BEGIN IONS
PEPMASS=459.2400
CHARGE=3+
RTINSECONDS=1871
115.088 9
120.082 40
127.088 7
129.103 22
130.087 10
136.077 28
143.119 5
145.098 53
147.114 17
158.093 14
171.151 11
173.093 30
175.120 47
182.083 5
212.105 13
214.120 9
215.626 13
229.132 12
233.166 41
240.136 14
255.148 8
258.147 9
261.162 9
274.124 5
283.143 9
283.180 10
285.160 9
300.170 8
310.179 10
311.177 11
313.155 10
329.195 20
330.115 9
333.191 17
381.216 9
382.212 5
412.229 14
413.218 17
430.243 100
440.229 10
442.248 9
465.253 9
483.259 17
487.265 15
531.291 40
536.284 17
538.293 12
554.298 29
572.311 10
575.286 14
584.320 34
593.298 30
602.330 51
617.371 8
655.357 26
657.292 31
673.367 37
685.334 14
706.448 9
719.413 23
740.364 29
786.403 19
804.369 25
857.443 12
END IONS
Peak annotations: 145.098 is a2, 158.093 is y1-NH3, 173.093 is b2, 175.120 is y1, 212.105 is b3-H2O, 215.626 is y4^2, 229.132 is y2-NH3, 240.136 is internal-GTV-H2O, 258.147 is internal-GTV, 274.124 is internal-AAM, 313.155 is b4-H2O, 333.191 is y3, 412.229 is y4-H2O, 413.218 is y4-NH3, 430.243 is y4, 483.259 is b6-H2O, 531.291 is y5, 554.298 is b7-H2O, 572.311 is b7, 584.320 is y6-H2O, 602.330 is y6, 655.357 is y7-H2O, 673.367 is y7, 685.334 is b8-H2O, 786.403 is y8-H2O, 857.443 is y9-H2O
Candidate peptides:
- TAGTVAAMAATPSAR (prob. 99%)
Mods: none | Intensity explained: 54% | Protein match: Pseudouridylate synthase TRUB1 (TRUB1, Q8WWH5) | Position in protein: 24-38 | Organism: Homo sapiens | Measured neutral mass: 1374.698 Da

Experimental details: Sample species: Homo sapiens. Ion dissociation was performed by HCD.